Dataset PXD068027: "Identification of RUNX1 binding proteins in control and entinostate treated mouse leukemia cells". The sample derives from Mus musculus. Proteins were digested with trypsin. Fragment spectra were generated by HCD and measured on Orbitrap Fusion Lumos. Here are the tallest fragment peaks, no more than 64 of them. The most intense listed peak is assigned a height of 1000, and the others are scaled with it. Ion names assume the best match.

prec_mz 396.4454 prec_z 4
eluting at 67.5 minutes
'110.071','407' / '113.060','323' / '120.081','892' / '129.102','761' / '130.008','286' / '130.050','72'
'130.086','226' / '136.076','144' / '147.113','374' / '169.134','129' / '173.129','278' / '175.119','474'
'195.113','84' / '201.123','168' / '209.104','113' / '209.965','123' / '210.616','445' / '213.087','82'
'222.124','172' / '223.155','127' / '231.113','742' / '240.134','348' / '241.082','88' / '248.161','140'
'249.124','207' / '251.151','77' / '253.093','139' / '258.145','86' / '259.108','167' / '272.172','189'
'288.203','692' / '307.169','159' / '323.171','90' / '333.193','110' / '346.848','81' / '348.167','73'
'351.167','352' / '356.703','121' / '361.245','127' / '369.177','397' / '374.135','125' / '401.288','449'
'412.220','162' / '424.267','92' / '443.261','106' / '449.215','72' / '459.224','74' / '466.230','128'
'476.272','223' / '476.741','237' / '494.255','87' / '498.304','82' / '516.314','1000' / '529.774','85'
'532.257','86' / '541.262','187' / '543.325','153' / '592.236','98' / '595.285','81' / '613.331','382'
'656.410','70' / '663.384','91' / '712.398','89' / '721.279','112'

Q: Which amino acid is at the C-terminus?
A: Lysine, K.

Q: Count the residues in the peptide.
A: It contains 13 residues.

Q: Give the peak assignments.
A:
  147.113 y1 +K
  248.161 y2 +T
  361.245 y3 +L
  476.272 y4 +D
  613.331 y5 +H
  307.169 y5 2+
  712.398 y6 +V
  356.703 y6 2+
  258.145 b2 +EK
  129.102 y1-H2O
  130.086 y1-NH3
  412.220 y7-H2O 2+
  476.741 y8-H2O 2+
  541.262 y9-H2O 2+
  240.134 b2-H2O
  369.177 b3-H2O
  466.230 b4-H2O
  110.071 imm(H)

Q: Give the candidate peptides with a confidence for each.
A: EKEPEEEVHDLTK
P(correct): 0.99
Competing matches: nothing close

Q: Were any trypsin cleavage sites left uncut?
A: The chain stayed uncut after K2, which makes 1.

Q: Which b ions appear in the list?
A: b2.

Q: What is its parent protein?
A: Fermitin family homolog 3 (Fermt3, Q8K1B8), residues 154 to 166.